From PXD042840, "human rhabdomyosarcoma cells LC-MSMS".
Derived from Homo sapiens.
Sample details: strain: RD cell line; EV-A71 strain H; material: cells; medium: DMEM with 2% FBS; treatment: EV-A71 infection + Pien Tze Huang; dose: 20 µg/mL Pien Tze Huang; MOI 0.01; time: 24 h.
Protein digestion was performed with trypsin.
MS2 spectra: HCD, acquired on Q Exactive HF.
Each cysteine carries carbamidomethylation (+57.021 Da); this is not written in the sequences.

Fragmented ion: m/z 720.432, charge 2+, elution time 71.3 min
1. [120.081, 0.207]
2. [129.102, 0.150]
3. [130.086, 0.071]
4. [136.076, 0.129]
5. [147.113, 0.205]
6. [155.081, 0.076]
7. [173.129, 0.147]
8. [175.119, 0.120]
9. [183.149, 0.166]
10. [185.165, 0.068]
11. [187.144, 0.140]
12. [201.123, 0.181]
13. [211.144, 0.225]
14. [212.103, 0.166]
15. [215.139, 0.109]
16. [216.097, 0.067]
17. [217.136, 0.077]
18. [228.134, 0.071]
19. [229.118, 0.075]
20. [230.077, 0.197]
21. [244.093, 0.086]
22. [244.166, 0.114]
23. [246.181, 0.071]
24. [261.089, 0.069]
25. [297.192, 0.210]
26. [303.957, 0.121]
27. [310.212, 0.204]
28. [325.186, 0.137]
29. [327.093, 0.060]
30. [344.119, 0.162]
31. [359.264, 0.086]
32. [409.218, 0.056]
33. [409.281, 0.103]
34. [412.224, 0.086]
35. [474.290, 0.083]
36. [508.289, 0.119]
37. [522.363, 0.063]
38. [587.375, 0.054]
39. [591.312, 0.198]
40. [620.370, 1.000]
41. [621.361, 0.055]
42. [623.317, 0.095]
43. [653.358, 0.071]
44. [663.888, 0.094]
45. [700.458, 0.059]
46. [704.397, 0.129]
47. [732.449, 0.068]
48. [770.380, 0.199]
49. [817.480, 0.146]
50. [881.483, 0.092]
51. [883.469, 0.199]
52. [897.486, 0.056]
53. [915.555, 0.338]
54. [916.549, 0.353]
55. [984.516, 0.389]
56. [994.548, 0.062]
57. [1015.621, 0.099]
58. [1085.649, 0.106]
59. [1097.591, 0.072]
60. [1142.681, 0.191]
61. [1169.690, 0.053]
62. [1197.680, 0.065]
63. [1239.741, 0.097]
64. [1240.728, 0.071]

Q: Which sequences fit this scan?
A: ISPGGISQILDLVK
Posterior probability: 0.99

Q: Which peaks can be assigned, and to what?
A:
y1 +K	147.11
y2 +V	246.18
y3 +L	359.26
y4 +D	474.29
y5 +L	587.38
y6 +I	700.46
y8 +SQ	915.56
y10 +GI	1085.65
y11 +G	1142.68
y12 +P	1239.74
y12++	620.37
y13++ +S	663.89
b2 +IS	201.12
b5 +PGG	412.22
y1-H2O	129.10
y1-NH3	130.09
a2	173.13
internal PGG	212.10
internal GGI	228.13
internal PGGI	325.19

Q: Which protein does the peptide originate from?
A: DNA primase large subunit (PRIM2, P49643), residues 403 to 416.

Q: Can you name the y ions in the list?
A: y1, y2, y3, y4, y5, y6, y8, y10, y11, y12 and y13.

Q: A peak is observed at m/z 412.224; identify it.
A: Identity of m/z 412.224: b5 - the first 5 residues (ISPGG), charge 1+.